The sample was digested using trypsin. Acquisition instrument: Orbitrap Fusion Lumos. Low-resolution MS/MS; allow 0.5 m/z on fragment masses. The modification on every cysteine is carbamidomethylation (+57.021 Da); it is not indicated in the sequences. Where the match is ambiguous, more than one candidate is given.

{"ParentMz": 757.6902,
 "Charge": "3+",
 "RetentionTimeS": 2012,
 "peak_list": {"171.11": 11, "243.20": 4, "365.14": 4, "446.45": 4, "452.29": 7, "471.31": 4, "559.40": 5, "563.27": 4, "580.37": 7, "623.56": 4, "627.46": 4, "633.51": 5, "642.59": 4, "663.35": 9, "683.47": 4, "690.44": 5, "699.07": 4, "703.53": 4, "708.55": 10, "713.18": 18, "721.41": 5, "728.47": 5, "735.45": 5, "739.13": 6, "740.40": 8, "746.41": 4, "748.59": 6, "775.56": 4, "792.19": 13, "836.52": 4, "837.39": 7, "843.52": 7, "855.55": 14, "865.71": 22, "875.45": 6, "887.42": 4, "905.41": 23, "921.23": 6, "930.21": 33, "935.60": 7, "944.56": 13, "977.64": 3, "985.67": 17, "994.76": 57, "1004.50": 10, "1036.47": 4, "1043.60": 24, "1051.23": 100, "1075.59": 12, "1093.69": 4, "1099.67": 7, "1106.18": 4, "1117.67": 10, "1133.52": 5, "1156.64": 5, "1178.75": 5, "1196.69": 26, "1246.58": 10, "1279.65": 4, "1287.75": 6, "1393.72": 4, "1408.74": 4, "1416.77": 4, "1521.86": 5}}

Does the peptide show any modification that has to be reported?
Nope.

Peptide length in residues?
Peptide length = 19 residues.

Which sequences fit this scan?
1) AVLEEFRDDPDEFQQSFAK, secure, 99%

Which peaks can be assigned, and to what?
mz,ion
171.11,b2
365.14,y3
452.29,y4
580.37,y5
663.35,y16^3
690.44,y6-H2O
708.55,y6
792.19,y13^2
855.55,y7
865.71,y14^2
930.21,y15^2
985.67,y16-H2O^2
994.76,y16^2
1051.23,y17^2
1075.59,b9
1099.67,y9
1196.69,y10
1287.75,b11
1408.74,y12-H2O
1416.77,b12

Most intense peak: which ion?
Assignment for m/z 1051.23: y17^2, i.e. the last 17 residues (LEEFRDDPDEFQQSFAK), charge 2+.